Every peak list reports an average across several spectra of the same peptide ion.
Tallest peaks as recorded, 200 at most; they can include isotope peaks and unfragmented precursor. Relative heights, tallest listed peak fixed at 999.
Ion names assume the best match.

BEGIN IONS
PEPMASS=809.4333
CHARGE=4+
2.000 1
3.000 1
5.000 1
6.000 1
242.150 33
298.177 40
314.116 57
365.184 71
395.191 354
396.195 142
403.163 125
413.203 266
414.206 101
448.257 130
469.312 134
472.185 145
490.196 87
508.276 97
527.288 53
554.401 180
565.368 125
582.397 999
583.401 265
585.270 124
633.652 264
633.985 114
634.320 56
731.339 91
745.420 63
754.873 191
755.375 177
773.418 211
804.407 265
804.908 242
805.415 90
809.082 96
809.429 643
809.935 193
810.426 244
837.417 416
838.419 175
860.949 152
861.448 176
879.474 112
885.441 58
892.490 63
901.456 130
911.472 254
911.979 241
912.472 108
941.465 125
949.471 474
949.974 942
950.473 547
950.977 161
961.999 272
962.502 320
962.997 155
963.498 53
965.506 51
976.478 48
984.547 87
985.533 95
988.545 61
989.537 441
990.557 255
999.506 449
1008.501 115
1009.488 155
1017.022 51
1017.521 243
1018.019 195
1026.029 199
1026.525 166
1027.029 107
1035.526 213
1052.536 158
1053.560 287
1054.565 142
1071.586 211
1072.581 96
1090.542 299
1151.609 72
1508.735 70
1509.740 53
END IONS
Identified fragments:
- y(3), 365.184
- y(7), 837.417
- y(8), 965.506
- y(9), 1052.536
- y(10), 1151.609
- y(13), 1508.735
- y(13)²⁺, 754.873
- y(14)²⁺, 804.407
- y(15)²⁺, 860.949
- y(16)²⁺, 911.472
- y(17)²⁺, 961.999
- y(18)²⁺, 1026.029
- b(4), 469.312
- b(5), 582.397
- b(9), 984.547
- b(10), 1071.586
- y(7)-CH4SO, 773.418
- y(9)-CH4SO, 988.545
- y(9)-NH3, 1035.526
- y(16)-CH4SO²⁺, 879.474
- y(18)-H2O²⁺, 1017.022
- y(18)-NH3²⁺, 1017.521
- b(5)-NH3, 565.368
- b(8)-H2O²⁺, 448.257
- b(10)-H2O²⁺, 527.288
- a(5), 554.401
- p⁴⁺, 809.429
- internal-IQ, 242.150
- internal-IPS, 298.177
- internal-PSM[Oxidation]A, 403.163
- internal-PSM[Oxidation]AS, 490.196
- b(5) M+1, 583.401
- y(13)²⁺ M+1, 755.375
- y(14)²⁺ M+1, 804.908
- y(14)²⁺ M+2, 805.415
- y(7) M+1, 838.419
- y(15)²⁺ M+1, 861.448
- y(16)²⁺ M+1, 911.979
- y(16)²⁺ M+2, 912.472
- y(17)²⁺ M+1, 962.502
- y(17)²⁺ M+2, 962.997
- y(17)²⁺ M+3, 963.498
- y(18)-NH3²⁺ M+1, 1018.019
- y(18)²⁺ M+1, 1026.525
- y(18)²⁺ M+2, 1027.029
- b(10) M+1, 1072.581
- y(13) M+1, 1509.740
Putative peptide: KLNLIPSM[Oxidation]ASIQTTLVNNEVSKPLFDM[Oxidation]AK, probability 0.99
Modifications: oxidation on M8 and oxidation on M27
Bonds covered: 15 of 28
Protein: Protein YdgA (ydgA, P77804)
Residues the ladder does not order: K1-L4, P6-A9, N17-E19, P23-D26, M27-K29

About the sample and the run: The sample was prepared from Escherichia coli. These are HCD spectra.